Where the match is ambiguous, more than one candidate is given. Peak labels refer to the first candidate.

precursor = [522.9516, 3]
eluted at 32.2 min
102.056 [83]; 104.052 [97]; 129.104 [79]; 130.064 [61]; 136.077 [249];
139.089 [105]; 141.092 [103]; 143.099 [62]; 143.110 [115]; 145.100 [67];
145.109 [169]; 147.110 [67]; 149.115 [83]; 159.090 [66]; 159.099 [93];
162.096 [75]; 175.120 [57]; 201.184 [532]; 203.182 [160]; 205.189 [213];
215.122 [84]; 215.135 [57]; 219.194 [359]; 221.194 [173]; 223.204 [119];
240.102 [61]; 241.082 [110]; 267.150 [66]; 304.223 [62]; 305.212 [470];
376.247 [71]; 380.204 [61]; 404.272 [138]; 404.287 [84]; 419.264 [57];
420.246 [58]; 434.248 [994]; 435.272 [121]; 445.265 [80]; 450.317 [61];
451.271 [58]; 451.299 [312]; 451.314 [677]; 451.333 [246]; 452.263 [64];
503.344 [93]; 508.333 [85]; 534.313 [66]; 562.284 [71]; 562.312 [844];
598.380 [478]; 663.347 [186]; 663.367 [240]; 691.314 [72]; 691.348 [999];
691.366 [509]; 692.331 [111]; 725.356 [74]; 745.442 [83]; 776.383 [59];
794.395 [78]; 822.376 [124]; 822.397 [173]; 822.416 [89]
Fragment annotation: y1 451.314, y2 598.380, y3 745.442, b1 434.248, b2 562.312, b3 691.348, b4 822.397, a2 534.313, a3 663.367, a4 794.395, imm. M 104.052, cleaved tag 305.212
Likeliest peptide: [iTRAQ8plex]-EQEMFFK[iTRAQ8plex]
Estimated confidence: very strong, 99%
Other contenders: none
Chemical formula: C58[13C]14H111N15[15N]2O19S | Mass error: -2.8 ppm | Share of listed intensity explained: 45% | Bonds covered: 6 of 6 | From protein: non-specific serine/threonine protein kinase (STK10, A0ABI7Y9T8) | Stretches of unproven order: none

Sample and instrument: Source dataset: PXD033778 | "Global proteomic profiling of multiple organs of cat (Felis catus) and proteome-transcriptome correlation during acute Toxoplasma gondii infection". The sample analysed here came from Felis catus. Sample details: time: 7 days post-infection. Proteolytic enzyme: trypsin. Instrument: TripleTOF 5600.